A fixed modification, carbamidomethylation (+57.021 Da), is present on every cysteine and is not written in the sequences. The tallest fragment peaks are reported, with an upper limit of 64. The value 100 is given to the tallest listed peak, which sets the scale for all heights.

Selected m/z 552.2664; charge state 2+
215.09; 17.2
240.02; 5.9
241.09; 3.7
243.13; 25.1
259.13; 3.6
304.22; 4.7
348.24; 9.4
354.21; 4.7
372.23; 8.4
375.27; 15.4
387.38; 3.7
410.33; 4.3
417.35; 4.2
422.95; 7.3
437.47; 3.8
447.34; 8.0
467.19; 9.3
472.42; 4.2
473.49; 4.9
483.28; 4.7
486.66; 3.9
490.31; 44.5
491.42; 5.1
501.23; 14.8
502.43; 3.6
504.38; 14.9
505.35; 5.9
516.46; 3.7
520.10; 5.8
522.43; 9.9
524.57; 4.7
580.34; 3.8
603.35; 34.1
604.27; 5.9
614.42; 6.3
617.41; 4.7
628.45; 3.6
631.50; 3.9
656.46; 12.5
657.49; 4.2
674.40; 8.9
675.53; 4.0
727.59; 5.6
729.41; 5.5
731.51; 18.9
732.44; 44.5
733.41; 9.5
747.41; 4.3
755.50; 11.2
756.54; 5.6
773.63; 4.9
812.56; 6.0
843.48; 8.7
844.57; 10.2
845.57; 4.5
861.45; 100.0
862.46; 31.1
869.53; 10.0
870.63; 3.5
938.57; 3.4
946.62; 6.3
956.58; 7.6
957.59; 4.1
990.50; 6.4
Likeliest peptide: LEEELDAER, probability 99%
Modified residues: none
Precursor mass error: +3.6 ppm
Explained intensity: 59%
Backbone bonds with an ion: 7 of 8
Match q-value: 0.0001
Neutral mass: 1102.518 Da
Residues the ladder does not order: E8-R9
Annotated peaks:
- 861.45: y7
- 490.31: y4
- 732.44: y6
- 603.35: y5
- 862.46: y7+i
- 243.13: b2
- 215.09: a2
- 375.27: y3
- 501.23: b4
- 733.41: y6+i
- 843.48: y7-H2O
- 372.23: b3
- 990.50: y8
- 614.42: b5
- 604.27: y5+i
- 729.41: b6
- 491.42: y4+i
- 354.21: b3-H2O
- 483.28: b4-H2O
- 304.22: y2

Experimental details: Biological source: Arabidopsis thaliana. Recorded for this sample: strain: Col-0; material: whole seedlings; genotype: overexpression of GFP-MRF7; treatment: GFP-Trap pull-down; time: 2 weeks; medium: half-strength MS agar; extract: GFP-Trap co-immunoprecipitate, in-gel trypsin digest. The peptides result from digestion with trypsin. Instrument: LTQ Orbitrap Velos; fragmentation: CID. Expect fragment mass errors of up to 0.5 m/z.